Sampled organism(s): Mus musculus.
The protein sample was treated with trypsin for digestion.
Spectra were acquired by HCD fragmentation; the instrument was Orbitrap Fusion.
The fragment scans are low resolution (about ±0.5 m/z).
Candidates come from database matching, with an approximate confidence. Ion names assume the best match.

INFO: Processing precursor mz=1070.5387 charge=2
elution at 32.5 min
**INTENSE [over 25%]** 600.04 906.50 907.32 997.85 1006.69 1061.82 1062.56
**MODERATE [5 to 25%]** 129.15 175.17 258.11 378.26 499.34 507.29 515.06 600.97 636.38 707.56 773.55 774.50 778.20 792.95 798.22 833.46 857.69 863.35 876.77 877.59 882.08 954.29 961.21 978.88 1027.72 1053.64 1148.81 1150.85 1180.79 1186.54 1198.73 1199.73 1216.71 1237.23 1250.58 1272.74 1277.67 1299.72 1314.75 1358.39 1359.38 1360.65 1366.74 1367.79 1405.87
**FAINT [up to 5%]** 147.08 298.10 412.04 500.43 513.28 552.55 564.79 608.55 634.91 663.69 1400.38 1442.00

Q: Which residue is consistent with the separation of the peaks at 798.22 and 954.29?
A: The peaks are 156.07 apart, matching arginine (R) with residue mass 156.10.

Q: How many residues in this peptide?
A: Its length is 18 residues.

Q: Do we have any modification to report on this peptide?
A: Negative.

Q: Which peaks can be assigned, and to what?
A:
mz,ion
147.08,y1 +K
378.26,y3 +CQ
507.29,y4 +E
636.38,y5 +E
863.35,y7 +KV
1186.54,y10 +HGE
792.95,y13²⁺ +IER
857.69,y14²⁺ +E
978.88,y16²⁺ +LE
298.10,b3 +ALL
798.22,b7
954.29,b8 +R
1277.67,b11 +HGE
1405.87,b12 +K
882.08,b15²⁺ +VEE
997.85,b17²⁺ +CQ
258.11,y2-NH3
1061.82,p-H2O²⁺

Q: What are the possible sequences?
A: ALLEEIERHGEKVEECQK (confidence 0.99)

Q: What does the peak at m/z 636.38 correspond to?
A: The ion at m/z 636.38 is y5, corresponding to the last 5 residues (EECQK), charge 1+.

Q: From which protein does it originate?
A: Plectin (Plec, Q9QXS1), residues 1398 to 1415.